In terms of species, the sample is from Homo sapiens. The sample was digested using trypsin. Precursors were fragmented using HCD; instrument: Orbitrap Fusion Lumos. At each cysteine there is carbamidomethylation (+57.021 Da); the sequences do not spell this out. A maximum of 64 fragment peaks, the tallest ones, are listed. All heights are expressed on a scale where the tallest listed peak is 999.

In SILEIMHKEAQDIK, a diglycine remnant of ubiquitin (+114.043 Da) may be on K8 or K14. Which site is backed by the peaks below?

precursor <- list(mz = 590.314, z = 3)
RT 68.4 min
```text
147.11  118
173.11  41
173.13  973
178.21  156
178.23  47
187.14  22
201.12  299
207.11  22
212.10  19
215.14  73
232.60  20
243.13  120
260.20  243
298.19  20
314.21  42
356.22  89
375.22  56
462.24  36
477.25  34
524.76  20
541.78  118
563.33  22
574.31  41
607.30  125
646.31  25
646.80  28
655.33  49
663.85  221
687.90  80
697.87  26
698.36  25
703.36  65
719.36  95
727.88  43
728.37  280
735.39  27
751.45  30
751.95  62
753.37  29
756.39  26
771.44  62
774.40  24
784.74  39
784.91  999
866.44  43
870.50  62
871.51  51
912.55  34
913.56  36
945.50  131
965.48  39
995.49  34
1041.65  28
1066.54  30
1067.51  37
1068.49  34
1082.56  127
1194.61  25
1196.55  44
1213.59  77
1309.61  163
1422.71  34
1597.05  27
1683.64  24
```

SILEIMHK(+114.04)EAQDIK, modified at K8. y1 at 147.11, y2 at 260.20 and y6 at 703.36 can be explained by K8 but not by K14.

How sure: very strong, 99%
Ions assigned:
  147.11 y1
  173.13 a2
  201.12 b2
  215.14 int LE-28
  243.13 int LE
  260.20 y2
  314.21 b3
  375.22 y3
  541.78 y8^2
  574.31 y5
  607.30 y9^2
  655.33 y10-17^2
  663.85 y10^2
  697.87 b11^2
  703.36 y6
  719.36 y11-18^2
  728.37 y11^2
  784.91 y12^2
  945.50 y7
  1082.56 y8
  1213.59 y9